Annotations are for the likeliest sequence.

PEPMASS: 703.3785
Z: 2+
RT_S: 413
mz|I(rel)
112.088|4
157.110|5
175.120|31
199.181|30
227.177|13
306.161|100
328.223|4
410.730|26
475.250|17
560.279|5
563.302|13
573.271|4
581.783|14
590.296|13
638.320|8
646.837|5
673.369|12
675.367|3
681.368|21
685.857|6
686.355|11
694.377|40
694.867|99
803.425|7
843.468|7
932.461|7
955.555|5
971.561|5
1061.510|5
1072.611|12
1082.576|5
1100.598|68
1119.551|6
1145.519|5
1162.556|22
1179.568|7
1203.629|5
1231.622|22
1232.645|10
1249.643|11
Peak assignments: 175.120 y1 +R, 306.161 y2 +M, 563.302 y4 +KE, 410.730 y6++ +TR, 475.250 y7++ +E, 1179.568 y9 +TE, 590.296 y9++, 646.837 y10++ +I, 227.177 b2 +II, 328.223 b3 +T, 843.468 b7, 971.561 b8 +K, 1100.598 b9 +E, 1231.622 b10 +M, 157.110 y1-H2O, 803.425 y6-NH3, 932.461 y7-NH3, 1061.510 y8-NH3, 1162.556 y9-NH3, 581.783 y9-NH3++, 638.320 y10-NH3++, 1082.576 b9-H2O, 199.181 a2, 1072.611 a9, 694.377 p-H2O++, 694.867 p-NH3++, 112.088 imm R-NH3
First choice: IITEETRKEMR
Chance of being right: 99%
Calculated mass: 1404.7395 Da
Intensity explained: 85%
Neutral mass: 1404.742 Da
Stretches of unproven order: T6-R7

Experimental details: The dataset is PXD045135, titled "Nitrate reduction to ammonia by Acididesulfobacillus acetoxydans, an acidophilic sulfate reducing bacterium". The sample derives from Acididesulfobacillus acetoxydans. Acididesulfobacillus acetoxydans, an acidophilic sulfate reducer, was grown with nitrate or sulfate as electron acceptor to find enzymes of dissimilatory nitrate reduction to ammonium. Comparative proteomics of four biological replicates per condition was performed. Recorded for this sample: strain: DSM 29876; material: cells; medium: anoxic basal medium with glycerol and yeast extract; time: mid-exponential phase; treatment: sulfate as electron acceptor (20 mM sulfate). Protease for the digest: trypsin. Acquisition: HCD on Orbitrap Exploris 480.